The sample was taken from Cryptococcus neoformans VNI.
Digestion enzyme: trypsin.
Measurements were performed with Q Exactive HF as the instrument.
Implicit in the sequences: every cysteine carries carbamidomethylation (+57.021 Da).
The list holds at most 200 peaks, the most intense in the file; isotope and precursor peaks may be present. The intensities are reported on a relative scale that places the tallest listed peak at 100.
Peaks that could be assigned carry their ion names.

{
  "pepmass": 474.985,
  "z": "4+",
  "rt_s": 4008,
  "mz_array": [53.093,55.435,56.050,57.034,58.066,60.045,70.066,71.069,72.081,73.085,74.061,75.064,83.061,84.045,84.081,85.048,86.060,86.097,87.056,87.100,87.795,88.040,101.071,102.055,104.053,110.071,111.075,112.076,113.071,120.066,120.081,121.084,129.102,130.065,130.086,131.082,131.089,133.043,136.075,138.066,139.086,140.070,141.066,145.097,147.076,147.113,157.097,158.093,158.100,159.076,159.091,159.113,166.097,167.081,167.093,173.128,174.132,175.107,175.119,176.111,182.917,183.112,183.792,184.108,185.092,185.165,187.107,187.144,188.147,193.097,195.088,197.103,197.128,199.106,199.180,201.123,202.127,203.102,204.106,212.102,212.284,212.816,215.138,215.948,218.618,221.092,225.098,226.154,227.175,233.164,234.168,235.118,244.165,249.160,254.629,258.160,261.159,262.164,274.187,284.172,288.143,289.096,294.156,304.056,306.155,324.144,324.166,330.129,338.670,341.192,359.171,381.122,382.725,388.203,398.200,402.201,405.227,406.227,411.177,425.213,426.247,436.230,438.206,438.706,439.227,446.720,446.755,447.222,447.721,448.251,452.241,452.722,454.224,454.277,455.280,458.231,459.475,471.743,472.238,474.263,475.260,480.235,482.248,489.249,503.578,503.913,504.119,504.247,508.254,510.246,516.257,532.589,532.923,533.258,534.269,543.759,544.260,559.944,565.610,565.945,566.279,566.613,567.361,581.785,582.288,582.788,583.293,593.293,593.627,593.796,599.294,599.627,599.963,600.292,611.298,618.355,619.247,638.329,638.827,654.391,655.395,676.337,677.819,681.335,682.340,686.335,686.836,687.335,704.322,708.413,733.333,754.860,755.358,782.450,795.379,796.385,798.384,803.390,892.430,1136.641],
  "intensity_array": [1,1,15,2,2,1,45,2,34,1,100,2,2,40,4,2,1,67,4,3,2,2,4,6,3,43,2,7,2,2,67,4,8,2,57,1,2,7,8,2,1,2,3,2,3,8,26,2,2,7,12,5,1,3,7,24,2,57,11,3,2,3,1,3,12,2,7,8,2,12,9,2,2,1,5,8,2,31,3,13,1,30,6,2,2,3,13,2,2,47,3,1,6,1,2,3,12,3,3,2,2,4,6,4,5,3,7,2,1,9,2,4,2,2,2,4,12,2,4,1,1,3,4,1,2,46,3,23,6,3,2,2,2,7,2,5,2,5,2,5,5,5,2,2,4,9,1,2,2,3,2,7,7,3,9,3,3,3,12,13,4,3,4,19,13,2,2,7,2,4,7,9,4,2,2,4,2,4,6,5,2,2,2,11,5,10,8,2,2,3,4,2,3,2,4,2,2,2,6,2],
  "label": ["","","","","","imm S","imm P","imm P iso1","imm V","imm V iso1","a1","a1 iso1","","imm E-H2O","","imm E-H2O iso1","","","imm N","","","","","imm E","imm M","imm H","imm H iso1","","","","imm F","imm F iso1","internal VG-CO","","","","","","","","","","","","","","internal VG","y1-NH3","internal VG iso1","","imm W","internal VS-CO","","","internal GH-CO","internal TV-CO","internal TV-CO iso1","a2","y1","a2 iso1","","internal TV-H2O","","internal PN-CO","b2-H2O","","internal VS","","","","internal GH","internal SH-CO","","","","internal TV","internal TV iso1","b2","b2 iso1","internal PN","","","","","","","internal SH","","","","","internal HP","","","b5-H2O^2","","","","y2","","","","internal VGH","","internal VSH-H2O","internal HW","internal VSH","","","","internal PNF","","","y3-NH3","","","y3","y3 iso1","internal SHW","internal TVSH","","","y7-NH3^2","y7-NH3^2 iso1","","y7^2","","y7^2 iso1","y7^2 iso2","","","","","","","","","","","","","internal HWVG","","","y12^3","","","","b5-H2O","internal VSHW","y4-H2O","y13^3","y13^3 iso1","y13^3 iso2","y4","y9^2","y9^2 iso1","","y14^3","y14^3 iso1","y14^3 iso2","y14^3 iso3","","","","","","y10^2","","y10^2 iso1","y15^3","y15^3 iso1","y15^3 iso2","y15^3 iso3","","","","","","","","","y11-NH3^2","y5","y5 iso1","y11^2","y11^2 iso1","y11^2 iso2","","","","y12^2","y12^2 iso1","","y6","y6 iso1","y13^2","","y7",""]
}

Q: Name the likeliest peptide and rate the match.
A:
#1 TTVSHWVGHPNFEMVR	almost certain